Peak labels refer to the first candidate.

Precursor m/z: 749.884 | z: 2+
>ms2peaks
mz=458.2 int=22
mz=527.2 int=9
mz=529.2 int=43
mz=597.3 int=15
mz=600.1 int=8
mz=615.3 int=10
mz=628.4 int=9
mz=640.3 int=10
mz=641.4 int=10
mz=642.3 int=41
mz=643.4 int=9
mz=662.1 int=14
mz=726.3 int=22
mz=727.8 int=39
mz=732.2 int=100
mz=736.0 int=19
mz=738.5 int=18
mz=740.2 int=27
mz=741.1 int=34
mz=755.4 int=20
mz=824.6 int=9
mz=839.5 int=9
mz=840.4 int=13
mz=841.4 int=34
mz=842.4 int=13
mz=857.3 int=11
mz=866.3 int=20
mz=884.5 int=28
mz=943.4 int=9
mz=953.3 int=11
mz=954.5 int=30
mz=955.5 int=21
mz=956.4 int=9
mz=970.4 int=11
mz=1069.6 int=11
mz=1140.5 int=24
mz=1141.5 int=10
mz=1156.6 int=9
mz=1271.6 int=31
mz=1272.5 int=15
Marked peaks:
mz,ion
458.2,y3 +NYR(+6)
529.2,y4 +A
642.3,y5 +L
755.4,y6 +I
884.5,y7 +E
955.5,y8 +A
1069.6,y9 +N
1156.6,y10 +S
1271.6,y11 +D
615.3,b6
857.3,b8 +EI
970.4,b9 +L
527.2,b5-NH3
597.3,b6-H2O
726.3,b7-H2O
840.4,b8-NH3
953.3,b9-NH3
741.1,prec-H2O^2
643.4,y5 isotope
956.4,y8 isotope
1272.5,y11 isotope
Top candidate: VQDSNAEILANYR(+6) (0.99)
Formula: C57[13C]6H101N19O23 | Theoretical neutral mass: 1497.7519 Da | Share of listed intensity explained: 49% | Protein's organism: Homo sapiens

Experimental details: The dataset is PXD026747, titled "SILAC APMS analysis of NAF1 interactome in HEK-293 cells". Sample from Homo sapiens. Sample conditions: strain: Flp-In T-REx 293; material: cells; time: 3 h induction. Peptides were generated by digestion with trypsin. Measurements were performed with LTQ Orbitrap Elite as the instrument. Fragment m/z values are accurate only to about 0.5.